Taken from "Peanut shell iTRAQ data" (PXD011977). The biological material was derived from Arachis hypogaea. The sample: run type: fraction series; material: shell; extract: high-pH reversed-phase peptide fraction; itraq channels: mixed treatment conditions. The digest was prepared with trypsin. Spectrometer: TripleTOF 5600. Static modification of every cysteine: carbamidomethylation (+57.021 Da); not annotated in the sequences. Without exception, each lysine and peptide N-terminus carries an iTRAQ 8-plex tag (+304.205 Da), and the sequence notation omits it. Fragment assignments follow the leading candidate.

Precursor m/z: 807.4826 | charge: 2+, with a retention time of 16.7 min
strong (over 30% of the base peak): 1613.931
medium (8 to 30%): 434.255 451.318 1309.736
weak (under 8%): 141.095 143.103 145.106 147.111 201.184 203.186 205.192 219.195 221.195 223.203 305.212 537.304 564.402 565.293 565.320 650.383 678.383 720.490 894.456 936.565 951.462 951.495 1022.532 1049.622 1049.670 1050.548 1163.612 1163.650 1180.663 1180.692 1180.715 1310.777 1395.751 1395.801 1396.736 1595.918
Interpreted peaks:
y1+ +K: 451.318
y2+ +I: 564.402
y4+ +GV: 720.490
y6+ +ES: 936.565
y7+ +I: 1049.670
y8+ +M: 1180.692
b1+ +E: 434.255
b2+ +M: 565.293
b3+ +I: 678.383
b5+ +ES: 894.456
b6+ +G: 951.462
b7+ +V: 1050.548
b8+ +I: 1163.612
y8-NH3+: 1163.650
a2+: 537.304
a3+: 650.383
parent+: 1613.931
tag ion: 305.212
Proposed peptides:
1. EMIESGVIK (firm)
Calculated mass: 1612.9320 Da | Intensity explained: 72% | Cleavages seen: 7 of 8 | Observed mass: 1612.951 Da